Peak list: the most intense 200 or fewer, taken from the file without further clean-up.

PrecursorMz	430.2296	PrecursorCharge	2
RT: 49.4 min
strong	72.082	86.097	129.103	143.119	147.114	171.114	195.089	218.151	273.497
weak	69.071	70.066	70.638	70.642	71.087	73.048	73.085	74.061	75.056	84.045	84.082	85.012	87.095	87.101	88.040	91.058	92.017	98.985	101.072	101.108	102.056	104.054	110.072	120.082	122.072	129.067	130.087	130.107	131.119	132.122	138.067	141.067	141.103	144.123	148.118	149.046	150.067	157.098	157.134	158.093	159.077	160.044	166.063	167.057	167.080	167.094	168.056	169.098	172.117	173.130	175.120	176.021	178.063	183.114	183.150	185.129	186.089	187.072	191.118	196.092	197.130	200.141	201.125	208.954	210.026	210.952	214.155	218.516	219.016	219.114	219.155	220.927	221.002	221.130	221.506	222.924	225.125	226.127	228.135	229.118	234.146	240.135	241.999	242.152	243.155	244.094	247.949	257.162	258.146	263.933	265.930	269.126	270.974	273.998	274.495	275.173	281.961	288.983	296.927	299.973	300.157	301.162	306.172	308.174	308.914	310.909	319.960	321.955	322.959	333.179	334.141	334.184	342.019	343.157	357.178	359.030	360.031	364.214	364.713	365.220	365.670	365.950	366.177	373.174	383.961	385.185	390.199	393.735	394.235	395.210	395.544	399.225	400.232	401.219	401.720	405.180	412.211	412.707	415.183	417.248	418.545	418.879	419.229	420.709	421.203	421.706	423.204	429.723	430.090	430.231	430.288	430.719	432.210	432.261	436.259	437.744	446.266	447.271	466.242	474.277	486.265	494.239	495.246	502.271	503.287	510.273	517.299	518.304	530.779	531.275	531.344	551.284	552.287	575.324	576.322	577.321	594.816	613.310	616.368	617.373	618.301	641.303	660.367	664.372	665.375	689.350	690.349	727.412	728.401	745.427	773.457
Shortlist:
  GIADLDQK - probable
Error: -0.1 ppm
Bonds covered: 6 of 7
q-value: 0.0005
Order not shown by the fragments: G1-I2
Fragment assignments: Q-NH3 immonium (84.045) | K-NH3 immonium (84.082) | L/I immonium (86.097) | L/I immonium isotope (87.101) | D immonium (88.040) | Q immonium (101.072) | K immonium (101.108) | y1-H2O (129.103) | y1-NH3 (130.087) | y1-H2O isotope (130.107) | a2 (143.119) | a2 isotope (144.123) | y1 (147.114) | y1 isotope (148.118) | b2 (171.114) | b2 isotope (172.117) | a3 (214.155) | b3 (242.152) | b3 isotope (243.155) | y2-H2O (257.162) | y2-NH3 (258.146) | y2 (275.173) | int. IAD (300.157) | int. IAD isotope (301.162) | b4 (357.178) | y3-NH3 (373.174) | y3 (390.199) | int. ADLD (415.183) | precursor++ (430.231) | y4 (503.287) | y6 (689.350) | y6 isotope (690.349)
Another precursor seems to contribute: GHIDAFAK (2+), giving b2 (195.089) | y2 (218.151) | b3 (308.174) | y3 (365.220) | b4 (423.204) | y4 (436.259) | b5 (494.239) | y5 (551.284) | b6 (641.303) | y6 (664.372)

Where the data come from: Protein cleavage by trypsin. Spectrometer: Q Exactive.